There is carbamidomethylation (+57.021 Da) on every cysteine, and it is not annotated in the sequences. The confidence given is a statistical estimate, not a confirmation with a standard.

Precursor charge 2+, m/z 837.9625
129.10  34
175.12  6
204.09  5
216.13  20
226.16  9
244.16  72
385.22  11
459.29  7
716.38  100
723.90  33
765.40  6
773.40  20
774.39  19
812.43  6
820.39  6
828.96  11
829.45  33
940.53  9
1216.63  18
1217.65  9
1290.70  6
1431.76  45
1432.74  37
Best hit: LDRPTTQKFESKPK
Est. probability: 90%
PTMs: none
Chemical formula: C74H123N21O23
Calculated mass: 1673.9101 Da
Error: +0.2 ppm
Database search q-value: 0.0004
Neutral mass: 1673.910 Da
Peak assignments:
129.10 y1-H2O
216.13 int SK
226.16 y2-H2O
244.16 y2
385.22 b3
459.29 y4
716.38 b12²⁺
723.90 y12²⁺
812.43 b7
828.96 prec-H2O²⁺
829.45 prec-NH3²⁺
940.53 b8
1216.63 b10
1290.70 y11
1431.76 b12

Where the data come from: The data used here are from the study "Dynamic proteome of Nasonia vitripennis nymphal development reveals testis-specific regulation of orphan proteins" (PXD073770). Sample from Nasonia vitripennis. Proteolysis was carried out with trypsin. Instrument = Q Exactive HF.